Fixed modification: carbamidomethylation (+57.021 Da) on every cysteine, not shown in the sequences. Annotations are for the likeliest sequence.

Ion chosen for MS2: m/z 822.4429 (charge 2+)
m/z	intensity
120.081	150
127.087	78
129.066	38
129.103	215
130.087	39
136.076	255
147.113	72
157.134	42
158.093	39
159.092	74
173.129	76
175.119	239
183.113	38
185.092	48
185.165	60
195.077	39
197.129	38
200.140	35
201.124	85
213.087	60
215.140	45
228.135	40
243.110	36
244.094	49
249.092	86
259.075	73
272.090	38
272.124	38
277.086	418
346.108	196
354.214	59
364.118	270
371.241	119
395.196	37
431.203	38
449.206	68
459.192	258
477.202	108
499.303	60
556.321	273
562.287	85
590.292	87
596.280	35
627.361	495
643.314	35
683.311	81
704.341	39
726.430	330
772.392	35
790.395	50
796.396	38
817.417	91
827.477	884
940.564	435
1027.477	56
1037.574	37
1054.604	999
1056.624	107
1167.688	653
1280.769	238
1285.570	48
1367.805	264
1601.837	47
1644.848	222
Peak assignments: y1 +R (175.119), y3 +PV (371.241), y5 +GA (499.303), y6 +G (556.321), y7 +A (627.361), y8 +V (726.430), y9 +T (827.477), y10 +L (940.564), y11 +N (1054.604), y12 +L (1167.688), y13 +L (1280.769), y14 +S (1367.805), b2 +M[+15.9949]E (277.086), b3 +S (364.118), b4 +L (477.202), b5 +L (590.292), b7 +NL (817.417), y1-NH3 (158.093), y3-NH3 (354.214), y11-NH3 (1037.574), b2-CH4SO (213.087), b2-H2O (259.075), b3-H2O (346.108), b4-H2O (459.192), a2 (249.092), a4 (449.206), int. AG (129.066), int. SL-CO (173.129), int. SL-H2O (183.113), int. PV (197.129), int. LN-CO (200.140), int. SL (201.124), int. LT (215.140), int. LN (228.135)
Plausible peptides:
* M[+15.9949]ESLLNLTVAGGAPVR (near certain, 99%)
PTMs: oxidation on M1 | Chemical formula: C70H122N20O23S | Calculated monoisotopic mass: 1642.8712 Da | Intensity explained: 77% | From protein: 3',5'-cyclic adenosine monophosphate phosphodiesterase CpdA (cpdA, A0ABD0BME6) | Location: 1-16 | Taxon: Enterobacter cloacae | Stretches of unproven order: M1-E2, G12-A13, P14-V15

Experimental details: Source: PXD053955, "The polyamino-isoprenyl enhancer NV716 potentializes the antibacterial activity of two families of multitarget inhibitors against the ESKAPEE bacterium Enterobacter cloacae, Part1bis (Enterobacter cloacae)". The sample material stems from Enterobacter cloacae. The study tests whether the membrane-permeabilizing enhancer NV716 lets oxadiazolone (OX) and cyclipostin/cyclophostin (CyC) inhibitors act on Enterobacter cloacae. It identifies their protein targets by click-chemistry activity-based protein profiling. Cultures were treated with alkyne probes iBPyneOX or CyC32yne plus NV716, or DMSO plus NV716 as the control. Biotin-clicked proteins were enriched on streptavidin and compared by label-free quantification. Sample details: strain: ATCC 23355; material: cell lysate; extract: streptavidin enrichment of click-labelled proteins. Protease used: trypsin. Spectrometer: Q Exactive Plus. Peaks come from MaxQuant's processed lists, in which most multiply charged fragments are given as 1+.